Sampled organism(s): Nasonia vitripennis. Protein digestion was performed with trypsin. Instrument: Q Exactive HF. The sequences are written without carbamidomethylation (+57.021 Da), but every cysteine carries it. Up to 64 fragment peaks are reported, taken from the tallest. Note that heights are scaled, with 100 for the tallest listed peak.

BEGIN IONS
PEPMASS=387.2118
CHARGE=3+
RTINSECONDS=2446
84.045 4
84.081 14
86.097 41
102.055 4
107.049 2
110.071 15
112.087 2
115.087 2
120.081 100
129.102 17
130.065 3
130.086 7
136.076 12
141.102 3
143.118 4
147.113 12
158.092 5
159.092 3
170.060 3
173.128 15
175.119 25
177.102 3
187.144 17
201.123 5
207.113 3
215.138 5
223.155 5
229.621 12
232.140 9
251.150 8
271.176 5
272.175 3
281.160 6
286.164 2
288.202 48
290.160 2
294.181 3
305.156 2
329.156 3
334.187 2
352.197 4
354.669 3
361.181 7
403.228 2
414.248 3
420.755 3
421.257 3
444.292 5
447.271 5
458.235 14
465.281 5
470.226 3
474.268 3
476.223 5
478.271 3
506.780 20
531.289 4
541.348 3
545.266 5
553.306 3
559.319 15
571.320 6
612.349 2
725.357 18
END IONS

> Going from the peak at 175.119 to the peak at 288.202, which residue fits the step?
Peak-to-peak difference 113.083; matches leucine or isoleucine (L/I), residue mass 113.084.

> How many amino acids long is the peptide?
10 amino acid residues.

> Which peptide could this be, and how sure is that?
FGDRIPADLR
Assignment confidence: near certain
Runners-up: nothing close

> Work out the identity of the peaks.
m/z 86.097: imm. L/I
m/z 112.087: imm. R-NH3
m/z 120.081: imm. F
m/z 158.092: y1-NH3
m/z 175.119: y1
m/z 177.102: a2
m/z 271.176: y2-NH3
m/z 286.164: y5²⁺
m/z 288.202: y2
m/z 329.156: internal GDR
m/z 334.187: y6-NH3²⁺
m/z 403.228: y3
m/z 420.755: y7²⁺
m/z 474.268: y4
m/z 476.223: b4
m/z 478.271: y8²⁺
m/z 506.780: y9²⁺
m/z 553.306: y5-H2O
m/z 571.320: y5

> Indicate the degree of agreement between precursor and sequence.
The m/z calculates to 387.2121, so the error is -0.8 ppm.

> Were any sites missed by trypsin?
Missed cleavage count: 1; located after R4.